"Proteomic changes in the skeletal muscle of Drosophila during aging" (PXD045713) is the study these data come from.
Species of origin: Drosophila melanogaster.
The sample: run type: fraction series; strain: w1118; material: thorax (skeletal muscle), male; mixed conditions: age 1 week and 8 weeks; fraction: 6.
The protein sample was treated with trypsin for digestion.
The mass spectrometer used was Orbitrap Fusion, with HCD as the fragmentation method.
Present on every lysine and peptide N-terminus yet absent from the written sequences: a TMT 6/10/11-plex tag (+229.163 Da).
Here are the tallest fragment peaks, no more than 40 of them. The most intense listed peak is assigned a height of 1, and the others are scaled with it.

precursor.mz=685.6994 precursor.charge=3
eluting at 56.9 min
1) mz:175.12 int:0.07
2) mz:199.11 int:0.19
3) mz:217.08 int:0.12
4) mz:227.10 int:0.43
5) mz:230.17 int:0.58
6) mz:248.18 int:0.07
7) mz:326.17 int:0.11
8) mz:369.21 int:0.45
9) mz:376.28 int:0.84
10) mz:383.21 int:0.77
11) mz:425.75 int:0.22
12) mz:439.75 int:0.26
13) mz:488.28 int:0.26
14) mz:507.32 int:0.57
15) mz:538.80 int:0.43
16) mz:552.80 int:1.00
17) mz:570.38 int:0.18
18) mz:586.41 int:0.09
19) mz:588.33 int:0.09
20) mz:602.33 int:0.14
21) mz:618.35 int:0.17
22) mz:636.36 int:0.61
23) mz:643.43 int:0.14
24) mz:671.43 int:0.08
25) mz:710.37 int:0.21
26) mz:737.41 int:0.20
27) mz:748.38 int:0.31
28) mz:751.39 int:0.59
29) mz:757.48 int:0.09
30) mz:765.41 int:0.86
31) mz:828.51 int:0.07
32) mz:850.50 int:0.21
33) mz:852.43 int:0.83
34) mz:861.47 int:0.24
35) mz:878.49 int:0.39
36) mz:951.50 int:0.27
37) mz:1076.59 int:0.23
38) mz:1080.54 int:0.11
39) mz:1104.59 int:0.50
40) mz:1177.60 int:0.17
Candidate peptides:
#1 RYSEIPEVTDEMK, probability 0.99
Chemical formula: C84[13C]8H149N19[15N]2O29S | Calculated monoisotopic mass: 2054.0760 Da | Mass error: +0.2 ppm | Intensity explained: 80% | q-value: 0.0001 | Protein: Hulk, isoform F (hlk, E1JGY6) | Protein positions: 589-601 | Precursor neutral mass: 2054.076 Da | Order not fixed by the main ion series: R1-E4
Annotation:
376.28: y1+ +K
507.32: y2+ +M
751.39: y4+ +DE
852.43: y5+ +T
951.50: y6+ +V
1080.54: y7+ +E
1177.60: y8+ +P
765.41: b4+
383.21: b4++
878.49: b5+ +I
439.75: b5++
488.28: b6++ +P
1104.59: b7+ +E
552.80: b7++
602.33: b8++ +V
710.37: b10++ +TD
618.35: y3-H2O+
748.38: b4-NH3+
861.47: b5-NH3+
737.41: a4+
850.50: a5+
1076.59: a7+
199.11: PE-CO internal
217.08: SE internal
227.10: PE internal
326.17: PEV internal
230.17: intact tag